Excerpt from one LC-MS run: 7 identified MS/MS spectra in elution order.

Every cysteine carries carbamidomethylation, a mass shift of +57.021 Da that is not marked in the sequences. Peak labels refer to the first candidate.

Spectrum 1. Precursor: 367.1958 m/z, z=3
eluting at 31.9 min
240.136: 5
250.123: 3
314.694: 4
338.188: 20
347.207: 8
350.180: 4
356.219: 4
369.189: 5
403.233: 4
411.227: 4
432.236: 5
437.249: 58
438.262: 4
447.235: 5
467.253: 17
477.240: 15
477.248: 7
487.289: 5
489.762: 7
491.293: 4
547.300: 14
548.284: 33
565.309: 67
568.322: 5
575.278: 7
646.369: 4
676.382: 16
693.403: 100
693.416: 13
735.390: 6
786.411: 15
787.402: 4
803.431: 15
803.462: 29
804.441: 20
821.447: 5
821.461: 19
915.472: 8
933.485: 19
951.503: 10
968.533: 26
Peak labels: {"338.188": "y2 +YR", "437.249": "y3 +V", "565.309": "y4 +Q", "693.403": "y5 +K", "347.207": "y5++", "821.461": "y6 +Q", "968.533": "y7 +F", "547.300": "y4-H2O", "548.284": "y4-NH3", "676.382": "y5-NH3", "804.441": "y6-NH3", "951.503": "y7-NH3"}
Top candidate: MFQKQVYR, probability 99%
Molecular formula: C50H78N14O12S | Monoisotopic mass: 1098.5644 Da | Source protein: Virion protein (A0A6M4B7P5) | Measured neutral mass: 1098.566 Da

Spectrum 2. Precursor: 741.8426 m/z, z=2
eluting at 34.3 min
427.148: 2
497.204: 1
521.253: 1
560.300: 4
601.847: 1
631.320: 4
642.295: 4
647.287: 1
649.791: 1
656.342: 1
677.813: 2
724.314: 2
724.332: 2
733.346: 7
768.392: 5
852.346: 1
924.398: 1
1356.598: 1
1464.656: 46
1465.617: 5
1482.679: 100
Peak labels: {"560.300": "y4", "631.320": "y5 +A", "768.392": "y6 +H", "642.295": "y11++", "677.813": "y12++ +A", "852.346": "b8", "427.148": "b4-NH3", "497.204": "b5-H2O", "1482.679": "precursor"}
Top candidate: QAEDAAEHAAWQR, probability 90%
Molecular formula: C62H91N21O22 | Monoisotopic mass: 1481.6648 Da | Measured neutral mass: 1481.671 Da

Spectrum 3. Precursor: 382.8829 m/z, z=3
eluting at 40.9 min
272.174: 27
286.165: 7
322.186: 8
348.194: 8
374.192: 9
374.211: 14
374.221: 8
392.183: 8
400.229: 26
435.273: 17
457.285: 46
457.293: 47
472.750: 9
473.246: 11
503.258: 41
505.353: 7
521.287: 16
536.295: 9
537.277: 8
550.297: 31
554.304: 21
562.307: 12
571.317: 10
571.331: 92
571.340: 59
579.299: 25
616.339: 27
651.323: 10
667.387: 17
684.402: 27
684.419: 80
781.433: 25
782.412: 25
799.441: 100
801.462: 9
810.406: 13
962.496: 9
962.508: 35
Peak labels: {"272.174": "y2 +PR", "457.285": "y4 +GK", "571.331": "y5 +N", "286.165": "y5++", "684.419": "y6 +L", "799.441": "y7 +D", "400.229": "y7++", "962.508": "y8 +Y", "348.194": "b3 +ALY", "554.304": "y5-NH3", "667.387": "y6-NH3", "781.433": "y7-H2O", "782.412": "y7-NH3", "472.750": "y8-H2O++", "473.246": "y8-NH3++", "392.183": "int LYD"}
Top candidate: ALYDLNGKPR, probability 99%
Molecular formula: C51H83N15O15 | Monoisotopic mass: 1145.6193 Da | Measured neutral mass: 1145.627 Da

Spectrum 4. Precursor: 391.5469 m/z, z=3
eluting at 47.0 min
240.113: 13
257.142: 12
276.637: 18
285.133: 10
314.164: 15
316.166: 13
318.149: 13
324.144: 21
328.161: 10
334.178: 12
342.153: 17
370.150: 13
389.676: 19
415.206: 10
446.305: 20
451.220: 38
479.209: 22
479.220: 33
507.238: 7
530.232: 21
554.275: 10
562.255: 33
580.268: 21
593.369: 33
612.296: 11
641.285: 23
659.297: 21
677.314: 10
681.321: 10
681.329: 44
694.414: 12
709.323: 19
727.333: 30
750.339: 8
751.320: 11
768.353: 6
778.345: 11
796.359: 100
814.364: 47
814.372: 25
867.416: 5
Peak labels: {"446.305": "y4", "593.369": "y5 +F", "694.414": "y6 +T", "285.133": "b2 +HF", "342.153": "b3 +G", "479.220": "b4 +H", "240.113": "b4++", "580.268": "b5 +T", "727.333": "b6 +F", "814.364": "b7 +S", "324.144": "b3-H2O", "562.255": "b5-H2O", "709.323": "b6-H2O", "796.359": "b7-H2O", "257.142": "a2", "314.164": "a3", "451.220": "a4", "316.166": "int FSV-H2O", "334.178": "int FSV"}
Top candidate: HFGHTFSVLK, probability 99%
Molecular formula: C56H81N15O13 | Monoisotopic mass: 1171.6138 Da | Measured neutral mass: 1171.619 Da

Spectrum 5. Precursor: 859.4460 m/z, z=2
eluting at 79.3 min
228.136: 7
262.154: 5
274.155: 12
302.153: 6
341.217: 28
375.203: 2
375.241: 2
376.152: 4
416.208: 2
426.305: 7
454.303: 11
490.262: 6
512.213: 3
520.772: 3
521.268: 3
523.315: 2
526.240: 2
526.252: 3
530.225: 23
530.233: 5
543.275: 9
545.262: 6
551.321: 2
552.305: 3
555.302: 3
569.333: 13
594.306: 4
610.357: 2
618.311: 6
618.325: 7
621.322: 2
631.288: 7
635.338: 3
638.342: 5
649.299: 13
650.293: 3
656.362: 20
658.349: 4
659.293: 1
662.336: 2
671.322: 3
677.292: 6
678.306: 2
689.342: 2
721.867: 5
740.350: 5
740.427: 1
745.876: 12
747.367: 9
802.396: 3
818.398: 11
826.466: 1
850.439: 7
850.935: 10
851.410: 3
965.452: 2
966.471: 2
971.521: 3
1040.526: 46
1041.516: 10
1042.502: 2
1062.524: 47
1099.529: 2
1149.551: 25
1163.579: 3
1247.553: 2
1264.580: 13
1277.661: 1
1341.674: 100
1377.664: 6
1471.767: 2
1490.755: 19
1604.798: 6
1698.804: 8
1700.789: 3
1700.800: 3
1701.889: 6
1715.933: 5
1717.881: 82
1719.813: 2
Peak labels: {"262.154": "y2 +SR", "375.241": "y3 +I", "490.262": "y4 +D", "618.325": "y5 +Q", "747.367": "y6 +E", "818.398": "y7 +A", "965.452": "y8 +F", "1062.524": "y9 +P", "1149.551": "y10 +S", "1264.580": "y11 +D", "1377.664": "y12 +L", "689.342": "y12++", "1490.755": "y13 +L", "745.876": "y13++", "1604.798": "y14 +N", "228.136": "b2 +LN", "341.217": "b3 +L", "454.303": "b4 +L", "569.333": "b5 +D", "656.362": "b6 +S", "971.521": "b9 +PFA", "1247.553": "y11-NH3", "551.321": "b5-H2O", "552.305": "b5-NH3", "638.342": "b6-H2O", "426.305": "a4", "850.439": "precursor-H2O++", "850.935": "precursor-NH3++", "1717.881": "precursor"}
Top candidate: LNLLDSPFAEQDISR, probability 99%
Molecular formula: C75H120N20O26 | Monoisotopic mass: 1716.8683 Da | Measured neutral mass: 1716.877 Da

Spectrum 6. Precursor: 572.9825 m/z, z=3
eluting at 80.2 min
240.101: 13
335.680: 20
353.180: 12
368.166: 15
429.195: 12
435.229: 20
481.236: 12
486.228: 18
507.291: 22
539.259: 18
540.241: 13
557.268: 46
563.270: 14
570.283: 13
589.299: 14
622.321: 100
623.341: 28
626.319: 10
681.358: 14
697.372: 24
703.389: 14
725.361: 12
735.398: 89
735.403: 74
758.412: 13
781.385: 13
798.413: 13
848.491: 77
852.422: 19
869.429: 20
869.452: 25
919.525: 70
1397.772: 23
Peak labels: {"507.291": "y4", "622.321": "y5 +D", "735.403": "y6 +I", "848.491": "y7 +L", "919.525": "y8 +A", "557.268": "b5", "798.413": "b7 +LQ", "869.452": "b8 +A", "539.259": "b5-H2O", "540.241": "b5-NH3", "781.385": "b7-NH3", "852.422": "b8-NH3", "486.228": "int TQQQ"}
Top candidate: ATQQQLQALIDFNVK, probability 90%
Molecular formula: C76H125N21O24 | Monoisotopic mass: 1715.9206 Da | Measured neutral mass: 1715.926 Da

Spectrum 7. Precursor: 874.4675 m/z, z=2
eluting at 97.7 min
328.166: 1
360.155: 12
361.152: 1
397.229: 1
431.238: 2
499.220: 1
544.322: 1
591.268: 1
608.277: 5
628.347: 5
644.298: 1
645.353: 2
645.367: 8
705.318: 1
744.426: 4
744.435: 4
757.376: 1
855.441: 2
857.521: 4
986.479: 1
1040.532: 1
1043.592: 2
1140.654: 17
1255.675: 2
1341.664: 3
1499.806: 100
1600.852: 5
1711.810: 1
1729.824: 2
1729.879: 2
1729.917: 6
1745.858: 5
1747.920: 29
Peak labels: {"431.238": "y4", "544.322": "y5 +L", "645.367": "y6 +T", "744.435": "y7 +V", "857.521": "y8 +L", "1043.592": "y9 +W", "1140.654": "y10 +P", "1255.675": "y11 +D", "628.347": "y11++", "1499.806": "y13 +PF", "1600.852": "y14 +T", "608.277": "b5", "705.318": "b6 +P", "328.166": "b3-H2O", "986.479": "b8-H2O", "1747.920": "precursor", "360.155": "int PFD"}
Top candidate: FTPFDPWLVTLQAGR, probability 99%
Molecular formula: C84H122N20O21 | Monoisotopic mass: 1746.9093 Da | Measured neutral mass: 1746.920 Da

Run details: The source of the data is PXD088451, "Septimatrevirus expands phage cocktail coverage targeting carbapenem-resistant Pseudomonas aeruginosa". Proteins were proteolysed with trypsin. The instrument in this experiment was timsTOF HT.